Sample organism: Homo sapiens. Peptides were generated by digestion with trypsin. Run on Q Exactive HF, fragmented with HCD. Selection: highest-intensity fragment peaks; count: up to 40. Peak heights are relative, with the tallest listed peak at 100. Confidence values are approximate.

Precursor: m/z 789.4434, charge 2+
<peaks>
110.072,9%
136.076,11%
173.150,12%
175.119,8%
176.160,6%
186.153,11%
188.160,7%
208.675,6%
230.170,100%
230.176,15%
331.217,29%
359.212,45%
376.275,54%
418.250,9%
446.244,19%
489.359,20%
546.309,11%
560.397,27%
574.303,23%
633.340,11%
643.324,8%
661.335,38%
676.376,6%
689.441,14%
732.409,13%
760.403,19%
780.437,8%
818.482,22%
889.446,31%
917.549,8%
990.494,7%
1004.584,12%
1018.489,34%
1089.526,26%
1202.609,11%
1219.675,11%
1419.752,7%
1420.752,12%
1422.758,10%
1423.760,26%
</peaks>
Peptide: [+229.1629]-ESQSVEEALK[+229.1629], confident
Modifications: a TMT 6/10/11-plex tag on the N-terminus and a TMT 6/10/11-plex tag on K10
Elemental formula: C62[13C]8H118N14[15N]2O24
Mass error: +0.5 ppm
Intensity explained: 81%
Source protein: GMP synthase [glutamine-hydrolyzing] (GMPS, P49915)
Species: Homo sapiens
Residues the ladder does not order: none
Annotation:
- 376.275: y1
- 489.359: y2
- 560.397: y3
- 689.441: y4
- 818.482: y5
- 917.549: y6
- 1004.584: y7
- 1219.675: y9
- 359.212: b1
- 446.244: b2
- 574.303: b3
- 661.335: b4
- 760.403: b5
- 889.446: b6
- 1018.489: b7
- 1089.526: b8
- 1202.609: b9
- 643.324: b4-H2O
- 331.217: a1
- 418.250: a2
- 546.309: a3
- 633.340: a4
- 732.409: a5
- 990.494: a7
- 780.437: p-H2O++
- 230.170: intact tag